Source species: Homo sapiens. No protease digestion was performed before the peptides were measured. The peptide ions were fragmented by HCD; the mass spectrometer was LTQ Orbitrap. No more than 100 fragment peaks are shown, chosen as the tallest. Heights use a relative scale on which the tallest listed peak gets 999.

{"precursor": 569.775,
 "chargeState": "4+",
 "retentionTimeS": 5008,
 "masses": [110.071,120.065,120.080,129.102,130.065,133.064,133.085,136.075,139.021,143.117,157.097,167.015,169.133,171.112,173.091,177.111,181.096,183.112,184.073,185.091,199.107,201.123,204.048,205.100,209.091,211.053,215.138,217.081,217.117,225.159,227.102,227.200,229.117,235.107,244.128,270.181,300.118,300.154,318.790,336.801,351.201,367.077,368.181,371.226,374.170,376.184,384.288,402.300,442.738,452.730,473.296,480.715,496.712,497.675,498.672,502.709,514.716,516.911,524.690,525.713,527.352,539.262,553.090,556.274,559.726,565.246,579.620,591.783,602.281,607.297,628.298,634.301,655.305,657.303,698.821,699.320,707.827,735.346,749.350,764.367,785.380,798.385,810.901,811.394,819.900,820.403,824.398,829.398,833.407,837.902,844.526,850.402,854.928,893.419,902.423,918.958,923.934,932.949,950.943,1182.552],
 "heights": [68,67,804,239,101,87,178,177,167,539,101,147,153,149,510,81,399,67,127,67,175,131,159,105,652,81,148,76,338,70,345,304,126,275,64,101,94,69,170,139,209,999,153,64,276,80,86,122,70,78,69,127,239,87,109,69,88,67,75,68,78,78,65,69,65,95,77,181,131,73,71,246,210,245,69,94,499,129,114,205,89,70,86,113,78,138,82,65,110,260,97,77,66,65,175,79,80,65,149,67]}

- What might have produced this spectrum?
  - IDFPEFLTMMARKMKDTDS [99%]

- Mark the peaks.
  120.08: imm. F
201.12: a2
229.12: b2
374.17: int. FPE
376.18: b3
565.25: y5
591.78: y10^2
602.28: b5
634.30: y16^3
657.30: y11^2
698.82: y12-18^2
699.32: y12-17^2
707.83: y12^2
749.35: b6
764.37: y13^2
837.90: y14^2
893.42: y15-18^2
902.42: y15^2
950.94: y16^2
1182.55: y10